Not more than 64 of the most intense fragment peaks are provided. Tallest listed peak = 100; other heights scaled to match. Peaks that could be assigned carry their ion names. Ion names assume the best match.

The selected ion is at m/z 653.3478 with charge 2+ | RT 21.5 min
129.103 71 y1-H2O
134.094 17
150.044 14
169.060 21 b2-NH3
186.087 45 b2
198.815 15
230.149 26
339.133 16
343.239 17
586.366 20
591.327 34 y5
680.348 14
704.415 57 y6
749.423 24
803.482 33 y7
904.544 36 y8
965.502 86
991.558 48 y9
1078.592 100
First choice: ANESTVITTLEK
Estimated confidence: 99%
Could also be: none in contention
Modifications: none
Calculated mass: 1304.6824 Da
Precursor mass error: -1.0 ppm
Matched intensity: 50%
Cleavages seen: 6 of 11
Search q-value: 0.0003
Protein: Precorrin-3B C(17)-methyltransferase (cobJ, A0A4V1GMD6)
Position in protein: 199-210

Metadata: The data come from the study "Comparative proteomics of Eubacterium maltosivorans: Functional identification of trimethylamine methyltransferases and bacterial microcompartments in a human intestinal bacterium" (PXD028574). The sample originates from Eubacterium maltosivorans. Conditions of this sample: material: cells; medium: basal medium with 2.5 g/L peptone and 2.5 g/L yeast extract; treatment: carnitine; dose: 20 mM; time: late exponential phase. The digesting enzyme was trypsin. The fragmentation method was HCD, and the measurements were made on Orbitrap Exploris 480.